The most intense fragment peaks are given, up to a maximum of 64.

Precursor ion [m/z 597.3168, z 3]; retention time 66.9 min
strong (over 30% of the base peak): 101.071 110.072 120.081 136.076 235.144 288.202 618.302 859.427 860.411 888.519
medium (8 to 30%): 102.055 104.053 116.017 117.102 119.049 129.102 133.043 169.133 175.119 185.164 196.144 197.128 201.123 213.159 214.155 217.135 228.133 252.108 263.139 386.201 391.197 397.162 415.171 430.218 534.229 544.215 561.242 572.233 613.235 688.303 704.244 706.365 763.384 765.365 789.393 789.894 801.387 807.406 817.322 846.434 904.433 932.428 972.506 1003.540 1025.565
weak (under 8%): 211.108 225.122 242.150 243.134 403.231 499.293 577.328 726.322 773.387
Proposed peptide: unknown
Neutral mass: 1788.929 Da

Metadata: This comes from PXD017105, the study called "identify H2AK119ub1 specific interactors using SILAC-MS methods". Sampled organism(s): Homo sapiens. Sample conditions: strain: HEK293T; material: nuclear extract pull-down; extract: mononucleosome pull-down, in-gel digest; bait: H2AK119ub1 mononucleosome and unmodified H2A mononucleosome mixed. Proteins were proteolysed with trypsin. The instrument was Q Exactive, and the fragmentation method was HCD.